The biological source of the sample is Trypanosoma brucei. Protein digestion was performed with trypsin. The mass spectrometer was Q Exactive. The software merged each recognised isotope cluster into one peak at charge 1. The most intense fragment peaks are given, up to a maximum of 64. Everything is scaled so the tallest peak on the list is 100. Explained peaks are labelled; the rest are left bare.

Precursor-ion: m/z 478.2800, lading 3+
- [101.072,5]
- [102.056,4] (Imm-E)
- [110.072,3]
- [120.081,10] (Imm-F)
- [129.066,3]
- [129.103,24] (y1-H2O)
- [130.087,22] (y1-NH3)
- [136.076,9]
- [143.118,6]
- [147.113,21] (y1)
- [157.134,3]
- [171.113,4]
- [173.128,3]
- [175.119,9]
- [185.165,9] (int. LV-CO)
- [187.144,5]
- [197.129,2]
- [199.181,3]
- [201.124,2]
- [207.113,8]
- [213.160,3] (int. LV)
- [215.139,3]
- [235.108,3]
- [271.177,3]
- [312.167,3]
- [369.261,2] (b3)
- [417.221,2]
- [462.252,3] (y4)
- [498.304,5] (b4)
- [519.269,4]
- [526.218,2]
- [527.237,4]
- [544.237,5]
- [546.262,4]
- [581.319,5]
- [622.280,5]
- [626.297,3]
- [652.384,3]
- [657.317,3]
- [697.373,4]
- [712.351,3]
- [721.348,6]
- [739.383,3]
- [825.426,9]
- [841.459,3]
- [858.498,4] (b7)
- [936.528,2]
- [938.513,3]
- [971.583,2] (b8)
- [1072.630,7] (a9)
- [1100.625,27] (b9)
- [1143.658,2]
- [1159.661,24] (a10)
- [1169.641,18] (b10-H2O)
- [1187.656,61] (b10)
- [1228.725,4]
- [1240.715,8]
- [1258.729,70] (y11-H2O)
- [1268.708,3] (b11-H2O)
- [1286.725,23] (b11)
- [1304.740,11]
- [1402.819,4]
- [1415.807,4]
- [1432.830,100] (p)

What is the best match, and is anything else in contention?
RLVEGFRLESVK
Confidence in the match: high, 99%
Lower-ranked matches: none

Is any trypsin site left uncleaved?
The sequence shows 2: after R1 and R7.

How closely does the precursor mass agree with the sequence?
We calculate m/z 478.2805, so the error is -1.1 ppm.